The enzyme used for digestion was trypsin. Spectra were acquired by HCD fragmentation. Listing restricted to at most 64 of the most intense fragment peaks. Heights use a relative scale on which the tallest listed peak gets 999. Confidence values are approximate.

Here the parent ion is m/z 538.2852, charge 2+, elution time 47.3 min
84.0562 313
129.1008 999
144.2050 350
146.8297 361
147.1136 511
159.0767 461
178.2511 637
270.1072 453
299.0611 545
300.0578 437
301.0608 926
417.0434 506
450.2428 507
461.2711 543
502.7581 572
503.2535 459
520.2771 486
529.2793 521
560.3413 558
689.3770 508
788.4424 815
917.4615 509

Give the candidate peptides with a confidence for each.
  ASEVEVGEKK, probability 99%

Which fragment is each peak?
147.1136 (y1), 461.2711 (y4), 560.3413 (y5), 689.3770 (y6), 788.4424 (y7), 502.7581 (y9 2+), 159.0767 (b2), 129.1008 (y1-H2O), 450.2428 (y8-H2O 2+), 270.1072 (b3-H2O), 529.2793 (p-H2O 2+)

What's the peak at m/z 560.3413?
The peak at m/z 560.3413 is the ion y5, which here means the last 5 residues (VGEKK), charge 1+.

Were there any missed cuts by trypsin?
1, after K9.

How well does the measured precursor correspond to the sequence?
The theoretical value, m/z 538.2851, yields a relative error of +0.1 ppm.